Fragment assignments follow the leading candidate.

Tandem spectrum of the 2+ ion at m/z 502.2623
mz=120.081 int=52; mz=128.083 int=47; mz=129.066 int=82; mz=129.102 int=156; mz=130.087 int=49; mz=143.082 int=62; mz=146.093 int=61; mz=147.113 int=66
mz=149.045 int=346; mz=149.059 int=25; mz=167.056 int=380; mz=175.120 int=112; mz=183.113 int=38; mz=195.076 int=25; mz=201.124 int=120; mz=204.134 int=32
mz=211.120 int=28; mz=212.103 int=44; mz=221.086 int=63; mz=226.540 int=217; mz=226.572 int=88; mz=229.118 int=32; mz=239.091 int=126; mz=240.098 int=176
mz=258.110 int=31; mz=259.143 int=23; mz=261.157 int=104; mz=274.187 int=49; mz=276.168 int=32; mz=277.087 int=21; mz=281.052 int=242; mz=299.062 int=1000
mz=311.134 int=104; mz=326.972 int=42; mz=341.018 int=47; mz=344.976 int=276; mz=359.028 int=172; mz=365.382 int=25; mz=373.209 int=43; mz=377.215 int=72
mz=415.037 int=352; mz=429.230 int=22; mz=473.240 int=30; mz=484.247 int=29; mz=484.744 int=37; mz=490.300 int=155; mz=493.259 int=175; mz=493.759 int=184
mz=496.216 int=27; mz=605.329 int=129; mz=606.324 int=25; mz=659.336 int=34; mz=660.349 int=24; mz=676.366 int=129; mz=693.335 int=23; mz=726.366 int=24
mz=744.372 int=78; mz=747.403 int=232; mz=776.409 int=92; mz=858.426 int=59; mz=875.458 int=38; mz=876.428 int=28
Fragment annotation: y1 +R (175.120), y2 +T (276.168), y3 +T (377.215), y4 +L (490.300), y5 +D (605.329), y6 +A (676.366), y7 +A (747.403), y8 +Q (875.458), y2-NH3 (259.143), y6-NH3 (659.336), y8-H2O 2+ (429.230), b2-NH3 (240.098), b3-NH3 (311.134), b5-H2O (496.216), p-H2O 2+ (493.259), internal AAD (258.110), p-H2O 2+ isotope (493.759)
Proposed peptide: QQAADLTTR [99%]
Error: +0.6 ppm | Intensity explained: 25% | Cleavages seen: 8 of 8 | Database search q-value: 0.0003

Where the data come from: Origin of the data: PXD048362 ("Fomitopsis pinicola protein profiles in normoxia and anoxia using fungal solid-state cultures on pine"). Species of origin: Fomitopsis pinicola. The proteins were cleaved with trypsin. Spectra from Orbitrap Exploris 480.